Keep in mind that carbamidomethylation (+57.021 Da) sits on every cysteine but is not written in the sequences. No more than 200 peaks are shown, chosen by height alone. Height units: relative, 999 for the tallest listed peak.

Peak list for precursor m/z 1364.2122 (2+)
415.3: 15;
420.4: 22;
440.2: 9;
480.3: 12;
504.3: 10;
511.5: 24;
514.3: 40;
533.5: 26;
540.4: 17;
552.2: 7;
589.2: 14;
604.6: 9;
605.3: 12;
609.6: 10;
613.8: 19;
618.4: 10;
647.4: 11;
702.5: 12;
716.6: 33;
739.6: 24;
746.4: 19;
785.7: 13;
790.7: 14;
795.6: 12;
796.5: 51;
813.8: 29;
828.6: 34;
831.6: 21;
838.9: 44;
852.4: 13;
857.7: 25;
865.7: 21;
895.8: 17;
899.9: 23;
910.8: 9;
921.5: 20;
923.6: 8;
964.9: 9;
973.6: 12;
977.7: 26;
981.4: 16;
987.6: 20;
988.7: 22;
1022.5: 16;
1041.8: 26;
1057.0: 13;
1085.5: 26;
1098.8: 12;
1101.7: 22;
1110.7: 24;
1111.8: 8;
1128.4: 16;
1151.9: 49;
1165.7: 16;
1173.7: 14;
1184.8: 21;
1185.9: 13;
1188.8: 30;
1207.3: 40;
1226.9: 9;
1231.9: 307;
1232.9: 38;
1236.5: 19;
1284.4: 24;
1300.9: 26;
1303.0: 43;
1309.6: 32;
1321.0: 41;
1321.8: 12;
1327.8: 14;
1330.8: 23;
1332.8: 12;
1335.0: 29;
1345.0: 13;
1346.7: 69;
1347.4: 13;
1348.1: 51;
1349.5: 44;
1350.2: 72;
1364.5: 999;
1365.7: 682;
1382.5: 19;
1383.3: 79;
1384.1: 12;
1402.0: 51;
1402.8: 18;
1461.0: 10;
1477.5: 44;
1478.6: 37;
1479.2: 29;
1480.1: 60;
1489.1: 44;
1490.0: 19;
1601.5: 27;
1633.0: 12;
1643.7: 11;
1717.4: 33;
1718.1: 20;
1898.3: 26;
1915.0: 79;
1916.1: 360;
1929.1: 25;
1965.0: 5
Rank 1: AQDLQGSLPTDLSGLPFLQELDLTR
Posterior probability: 99%
Modified residues: none; Formula: C120H195N31O41; Monoisotopic mass: 2726.4127 Da; Mass error: -1.0 ppm; Share of listed intensity explained: 19%; Backbone bonds with an ion: 10 of 24; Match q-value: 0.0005; Measured neutral mass: 2726.410 Da; Order taken from the database: A1-D3, L4-L8, D11-L12, P16-F17, L18-L21, D22-R25
What each peak is:
  504.3 y4
  987.6 y8
  1231.9 y10
  1345.0 y11
  1402.0 y12
  1489.1 y13
  1717.4 y15
  1915.0 y17
  1207.3 y22^2
  813.8 b8
  910.8 b9
  857.7 y7-17
  1898.3 y17-17
  795.6 b8-18
  796.5 b8-17
  1480.1 b15-17
  1965.0 b19-17
  785.7 a8
  1098.8 a11
  1232.9 y10 isotope
  1402.8 y12 isotope
  1490.0 y13 isotope

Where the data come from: The biological source of the sample is Arabidopsis thaliana. Plasma membrane fractions; GFP-trap co-immunoprecipitation; FASP tryptic digestion; nanoLC on a 50 cm C18 PepMap column with a 135 min gradient; Orbitrap Elite positive mode, top-3 CID/HCD data-dependent MS2. Experimental condition: material: plasma membrane fraction, GFP-trap co-immunoprecipitate. Protease: trypsin. How were the spectra acquired? On LTQ Orbitrap Elite, using CID. The fragment scans are low resolution (about ±0.5 m/z).